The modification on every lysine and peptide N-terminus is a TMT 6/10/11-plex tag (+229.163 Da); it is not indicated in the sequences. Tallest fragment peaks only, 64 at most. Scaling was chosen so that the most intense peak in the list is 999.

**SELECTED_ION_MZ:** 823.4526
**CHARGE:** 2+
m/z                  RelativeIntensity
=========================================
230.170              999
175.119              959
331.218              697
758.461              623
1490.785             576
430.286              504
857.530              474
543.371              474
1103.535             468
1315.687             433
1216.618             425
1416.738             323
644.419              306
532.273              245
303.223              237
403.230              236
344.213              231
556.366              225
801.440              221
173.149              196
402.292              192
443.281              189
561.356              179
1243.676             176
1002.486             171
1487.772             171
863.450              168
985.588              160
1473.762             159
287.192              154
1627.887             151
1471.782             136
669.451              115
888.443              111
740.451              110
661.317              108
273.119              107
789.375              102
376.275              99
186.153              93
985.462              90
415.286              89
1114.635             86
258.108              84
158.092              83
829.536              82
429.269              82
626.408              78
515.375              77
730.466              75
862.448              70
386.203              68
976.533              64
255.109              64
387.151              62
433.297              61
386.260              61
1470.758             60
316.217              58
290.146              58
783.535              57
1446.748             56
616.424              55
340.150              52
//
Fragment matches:
ion	m/z
y1	175.119
y2	290.146
y3	403.230
y4	532.273
y5	661.317
y6	789.375
y7	888.443
y8	1002.486
y9	1103.535
y10	1216.618
y11	1315.687
b1	331.218
b2	430.286
b3	543.371
b4	644.419
b5	758.461
b6	857.530
b7	985.588
b8	1114.635
b9	1243.676
b11	1471.782
y1-NH3	158.092
y2-NH3	273.119
y3-NH3	386.203
y8-NH3	985.462
b4-H2O	626.408
b5-H2O	740.451
a1	303.223
a2	402.292
a3	515.375
a4	616.424
a5	730.466
a6	829.536
internal QE	258.108
internal QEE	387.151
intact tag	230.170
Likeliest peptide: TVLTNVQEELDR
Match confidence: 99%
Elemental formula: C67[13C]4H121N18[15N]O25
Calculated mass: 1644.8886 Da
Mass error: +1.3 ppm
Taxon: Canis lupus
Neutral mass: 1644.891 Da
Order taken from the database: none

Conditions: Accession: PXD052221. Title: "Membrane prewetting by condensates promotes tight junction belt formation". Organism(s): Canis lupus familiaris. Recorded for this sample: strain: MDCK-II. Digested with trypsin. Instrument = Orbitrap Fusion Lumos.